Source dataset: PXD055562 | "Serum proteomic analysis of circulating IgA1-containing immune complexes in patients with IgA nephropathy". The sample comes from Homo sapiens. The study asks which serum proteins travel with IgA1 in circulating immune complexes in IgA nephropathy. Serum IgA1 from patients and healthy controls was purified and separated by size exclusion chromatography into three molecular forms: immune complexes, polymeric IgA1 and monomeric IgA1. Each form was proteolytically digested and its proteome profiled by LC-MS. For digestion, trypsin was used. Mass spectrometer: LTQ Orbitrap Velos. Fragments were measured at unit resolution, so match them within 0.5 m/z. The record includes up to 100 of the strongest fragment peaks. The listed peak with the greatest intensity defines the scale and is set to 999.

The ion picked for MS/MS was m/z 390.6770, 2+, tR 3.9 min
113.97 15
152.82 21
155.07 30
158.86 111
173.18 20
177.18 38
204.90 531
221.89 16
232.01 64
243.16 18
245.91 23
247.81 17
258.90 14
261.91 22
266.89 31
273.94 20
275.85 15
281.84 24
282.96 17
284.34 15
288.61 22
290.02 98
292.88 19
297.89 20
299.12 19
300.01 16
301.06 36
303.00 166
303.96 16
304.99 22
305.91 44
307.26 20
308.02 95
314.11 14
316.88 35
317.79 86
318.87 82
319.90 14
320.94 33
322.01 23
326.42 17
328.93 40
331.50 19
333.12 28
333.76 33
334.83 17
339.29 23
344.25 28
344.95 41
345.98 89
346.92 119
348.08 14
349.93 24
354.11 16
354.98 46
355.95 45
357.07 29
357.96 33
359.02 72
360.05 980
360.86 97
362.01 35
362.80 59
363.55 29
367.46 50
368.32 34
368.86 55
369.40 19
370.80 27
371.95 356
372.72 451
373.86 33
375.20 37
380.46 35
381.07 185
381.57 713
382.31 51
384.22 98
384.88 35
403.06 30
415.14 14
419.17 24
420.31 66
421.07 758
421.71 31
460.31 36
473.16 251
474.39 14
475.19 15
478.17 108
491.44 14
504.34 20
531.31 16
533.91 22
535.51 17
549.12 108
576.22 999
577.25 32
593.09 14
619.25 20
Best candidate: CTCIGAGR - firm
Modifications: none
Monoisotopic mass: 779.3418 Da
Precursor error: -3.0 ppm
Share of listed intensity explained: 58%
Bonds covered: 5 of 7
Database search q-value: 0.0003
Protein: Fibronectin (FN1, P02751)
Position in protein: 123-130
Organism: Homo sapiens
Observed mass: 779.339 Da
Order not fixed by the main ion series: C1-T2, G7-R8
Peak assignments: b2 = 204.90, y2 = 232.01, b3-H2O = 290.02, y3 = 303.00, b3 = 308.02, y4 = 360.05, y4 iso1 = 360.86, precursor-H2O^2+ = 381.57, b4-H2O = 403.06, b4 = 421.07, y5 = 473.16, b5 = 478.17, b6 = 549.12, y6 = 576.22, y6 iso1 = 577.25